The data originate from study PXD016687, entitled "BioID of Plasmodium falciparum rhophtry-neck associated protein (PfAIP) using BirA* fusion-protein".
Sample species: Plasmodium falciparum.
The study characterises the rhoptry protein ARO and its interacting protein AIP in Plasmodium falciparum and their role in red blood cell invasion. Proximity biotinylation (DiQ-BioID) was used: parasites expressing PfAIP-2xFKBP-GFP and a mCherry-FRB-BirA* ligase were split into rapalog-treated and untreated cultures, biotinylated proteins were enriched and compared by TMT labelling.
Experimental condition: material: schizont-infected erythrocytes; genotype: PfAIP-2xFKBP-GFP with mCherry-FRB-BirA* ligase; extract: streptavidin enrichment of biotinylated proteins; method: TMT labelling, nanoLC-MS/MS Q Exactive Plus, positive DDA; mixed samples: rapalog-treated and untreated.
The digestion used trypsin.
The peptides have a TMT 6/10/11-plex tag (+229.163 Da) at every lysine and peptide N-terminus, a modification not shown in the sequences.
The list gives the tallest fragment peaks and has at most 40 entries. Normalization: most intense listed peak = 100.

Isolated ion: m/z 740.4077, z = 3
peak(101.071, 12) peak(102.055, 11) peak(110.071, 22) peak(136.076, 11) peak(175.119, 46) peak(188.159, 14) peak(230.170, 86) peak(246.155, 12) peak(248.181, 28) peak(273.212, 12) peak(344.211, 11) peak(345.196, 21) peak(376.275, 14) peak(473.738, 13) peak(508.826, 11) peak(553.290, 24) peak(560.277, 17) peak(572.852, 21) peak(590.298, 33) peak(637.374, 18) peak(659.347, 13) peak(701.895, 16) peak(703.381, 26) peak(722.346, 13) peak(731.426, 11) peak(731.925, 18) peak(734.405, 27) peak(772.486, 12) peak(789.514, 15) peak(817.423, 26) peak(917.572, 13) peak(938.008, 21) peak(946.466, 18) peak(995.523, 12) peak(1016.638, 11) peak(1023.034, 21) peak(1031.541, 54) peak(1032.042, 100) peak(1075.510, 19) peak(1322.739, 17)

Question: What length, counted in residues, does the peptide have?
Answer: 16 residues in total.

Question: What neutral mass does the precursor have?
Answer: Evaluating 3 × (m/z − 1.00728) gives 2218.201 Da.

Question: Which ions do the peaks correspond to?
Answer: {"y1+": 175.119, "y5+": 789.514, "y6+": 917.572, "y7+": 1016.638, "y7++": 508.826, "y8++": 572.852, "y9++": 637.374, "y10++": 701.895, "y15++": 938.008, "b1+": 345.196, "b4+": 590.298, "b5+": 703.381, "b6+": 817.423, "b7+": 946.466, "b8+": 1075.510, "y5-NH3+": 772.486, "prec-H2O+++": 734.405, "immonium Q": 101.071, "immonium E": 102.055, "tag ion": 230.170}

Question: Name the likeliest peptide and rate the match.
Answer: N[Deamidated]SSALNEEQVQSGIKR (99%)

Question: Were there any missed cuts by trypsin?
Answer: Cleavage did not occur after K15; the total is 1.

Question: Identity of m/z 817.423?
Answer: The peak at m/z 817.423 is b6+: the first 6 residues (NSSALN), charge 1+.

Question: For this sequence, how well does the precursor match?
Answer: theoretical_mz=740.4059; error=+2.4 ppm.

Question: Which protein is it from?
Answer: 26S protease regulatory subunit 8, putative (PF3D7_1248900, Q8I4U5), residues 37 to 52.